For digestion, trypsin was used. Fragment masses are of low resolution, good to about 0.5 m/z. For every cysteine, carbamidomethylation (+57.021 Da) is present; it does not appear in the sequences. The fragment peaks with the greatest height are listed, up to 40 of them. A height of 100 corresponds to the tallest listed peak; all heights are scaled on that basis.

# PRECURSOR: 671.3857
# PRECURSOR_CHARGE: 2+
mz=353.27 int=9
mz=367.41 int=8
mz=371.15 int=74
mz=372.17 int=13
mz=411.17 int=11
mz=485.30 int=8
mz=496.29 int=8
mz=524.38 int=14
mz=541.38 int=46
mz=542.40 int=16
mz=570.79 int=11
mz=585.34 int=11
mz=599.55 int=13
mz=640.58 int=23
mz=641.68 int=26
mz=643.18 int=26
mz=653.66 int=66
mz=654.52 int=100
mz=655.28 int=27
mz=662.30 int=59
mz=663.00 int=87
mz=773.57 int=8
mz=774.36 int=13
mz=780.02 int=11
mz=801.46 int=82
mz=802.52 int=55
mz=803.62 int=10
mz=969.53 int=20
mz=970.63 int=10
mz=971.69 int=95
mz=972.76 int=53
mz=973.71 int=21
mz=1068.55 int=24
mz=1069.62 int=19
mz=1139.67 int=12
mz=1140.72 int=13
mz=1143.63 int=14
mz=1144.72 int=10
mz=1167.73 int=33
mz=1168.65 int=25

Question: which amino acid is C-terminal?
Arginine (R).

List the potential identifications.
- [Acetyl]-RGDGLFLPAVVR, 0.85
- something else, 0.15

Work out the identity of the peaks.
- y6, 654.52
- y9, 971.69
- y7 or b7, 801.46
- b3, 371.15
- prec-H2O^2+, 662.30
- y9 isotope, 972.76
- y5 or b5, 541.38
- b11, 1167.73
- b11 isotope, 1168.65
- b10, 1068.55
- b9, 969.53
- b10 isotope, 1069.62
- y11, 1143.63
- b5-NH3 or y5-NH3, 524.38
- b3 isotope, 372.17
- a11, 1139.67
- b4-NH3, 411.17
- b9 isotope, 970.63
- y11 isotope, 1144.72
- b3-H2O, 353.27
- b9^2+, 485.30

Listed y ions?
y6, y9 and y11.

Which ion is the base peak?
Ion: y6. m/z: 654.52. Corresponds to the last 6 residues (LPAVVR), charge 1+.